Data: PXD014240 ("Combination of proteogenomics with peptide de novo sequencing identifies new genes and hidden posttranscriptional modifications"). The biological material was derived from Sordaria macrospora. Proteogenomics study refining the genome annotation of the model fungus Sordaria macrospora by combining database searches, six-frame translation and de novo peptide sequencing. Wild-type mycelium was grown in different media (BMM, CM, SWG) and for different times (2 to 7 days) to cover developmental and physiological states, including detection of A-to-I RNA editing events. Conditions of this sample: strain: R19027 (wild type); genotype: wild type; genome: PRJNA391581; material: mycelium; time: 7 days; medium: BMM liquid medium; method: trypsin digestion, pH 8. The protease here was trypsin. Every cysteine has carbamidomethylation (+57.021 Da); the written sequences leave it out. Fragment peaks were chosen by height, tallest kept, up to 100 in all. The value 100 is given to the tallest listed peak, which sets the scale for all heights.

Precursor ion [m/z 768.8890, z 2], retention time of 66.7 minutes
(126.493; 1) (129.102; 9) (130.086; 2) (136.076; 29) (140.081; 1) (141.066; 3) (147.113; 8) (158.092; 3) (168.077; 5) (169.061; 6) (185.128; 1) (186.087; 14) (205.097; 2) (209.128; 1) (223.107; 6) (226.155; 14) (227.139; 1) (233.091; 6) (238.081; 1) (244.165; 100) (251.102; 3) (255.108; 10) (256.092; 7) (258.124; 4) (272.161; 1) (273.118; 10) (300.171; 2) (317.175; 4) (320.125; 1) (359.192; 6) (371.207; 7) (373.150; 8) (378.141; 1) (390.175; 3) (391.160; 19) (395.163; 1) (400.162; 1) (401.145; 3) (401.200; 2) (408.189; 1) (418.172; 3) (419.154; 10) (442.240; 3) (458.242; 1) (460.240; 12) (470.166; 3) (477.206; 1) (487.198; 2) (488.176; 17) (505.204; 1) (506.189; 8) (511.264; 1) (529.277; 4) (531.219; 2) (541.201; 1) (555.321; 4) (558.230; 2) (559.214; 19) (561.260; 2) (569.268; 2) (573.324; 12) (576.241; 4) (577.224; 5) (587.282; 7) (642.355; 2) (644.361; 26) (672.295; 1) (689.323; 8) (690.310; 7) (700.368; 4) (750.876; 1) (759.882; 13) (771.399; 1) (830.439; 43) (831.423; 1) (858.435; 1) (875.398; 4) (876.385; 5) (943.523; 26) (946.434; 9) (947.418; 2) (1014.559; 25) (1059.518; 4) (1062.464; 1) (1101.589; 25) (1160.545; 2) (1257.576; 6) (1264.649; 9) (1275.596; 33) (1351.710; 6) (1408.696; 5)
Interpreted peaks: 147.113 [y1 +K], 244.165 [y2 +P], 359.192 [y3 +D], 460.240 [y4 +T], 573.324 [y5 +L], 644.361 [y6 +A], 830.439 [y7 +W], 943.523 [y8 +L], 1014.559 [y9 +A], 1101.589 [y10 +S], 1264.649 [y11 +Y], 1408.696 [y13 +GS], 186.087 [b2 +QG], 273.118 [b3 +S], 129.102 [y1-18], 130.086 [y1-17], 226.155 [y2-18], 227.139 [y2-17], 168.077 [b2-18], 169.061 [b2-17], 255.108 [b3-18], 256.092 [b3-17], 418.172 [b4-18], 419.154 [b4-17], 505.204 [b5-18], 506.189 [b5-17], 576.241 [b6-18], 577.224 [b6-17], 689.323 [b7-18], 690.310 [b7-17], 875.398 [b8-18], 876.385 [b8-17], 946.434 [b9-18], 947.418 [b9-17], 1059.518 [b10-18], 1275.596 [b12-18], 158.092 [a2], 759.882 [p-18^2], 185.128 [int AL], 223.107 [int SY-28], 233.091 [int SY-18], 251.102 [int SY], 258.124 [int WA], 272.161 [int SAL], 300.171 [int LW], 371.207 [int ALW], 401.200 [int ALTD], 458.242 [int SALW], 136.076 [immonium Y]
Top candidate: QGSYSALWALTDPK
Confidence: firm
Modified residues: none; Elemental formula: C70H105N17O22; Theoretical neutral mass: 1535.7620 Da; Precursor mass error: +0.9 ppm; Matched intensity: 79%; Cleavages seen: 13 of 13; Protein match: Uncharacterized protein (SMACR_03183, A0A8S8ZYU0); Position in protein: 264-277; Taxon: Sordaria macrospora; Precursor neutral mass: 1535.763 Da; Residues the ladder does not order: none